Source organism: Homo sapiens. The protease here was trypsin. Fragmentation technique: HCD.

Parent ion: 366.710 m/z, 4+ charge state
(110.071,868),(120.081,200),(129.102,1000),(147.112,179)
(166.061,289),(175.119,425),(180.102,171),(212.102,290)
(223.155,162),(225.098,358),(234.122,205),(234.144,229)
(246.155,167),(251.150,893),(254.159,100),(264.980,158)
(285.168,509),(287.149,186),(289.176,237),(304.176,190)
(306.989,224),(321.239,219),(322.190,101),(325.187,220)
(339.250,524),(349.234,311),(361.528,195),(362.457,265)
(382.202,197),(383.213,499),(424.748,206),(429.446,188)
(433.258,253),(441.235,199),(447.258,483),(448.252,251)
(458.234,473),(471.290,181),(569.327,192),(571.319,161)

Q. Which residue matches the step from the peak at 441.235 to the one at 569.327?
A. Between the peaks lies a gap of 128.092, matching lysine (K), for which the residue mass is 128.095.

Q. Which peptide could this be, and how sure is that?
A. FRHKPNLLSHSK [0.99]

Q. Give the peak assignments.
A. {"129.102": "y1-H2O", "110.071": "imm(H)", "285.168": "b4++", "447.258": "b7++", "458.234": "y4", "362.457": "precursor-NH3++++", "448.252": "y8++", "234.144": "y2", "325.187": "internal PNL", "120.081": "imm(F)", "441.235": "b3", "382.202": "b6-NH3++", "569.327": "b4", "304.176": "b2", "287.149": "b2-NH3", "147.112": "y1", "571.319": "y5"}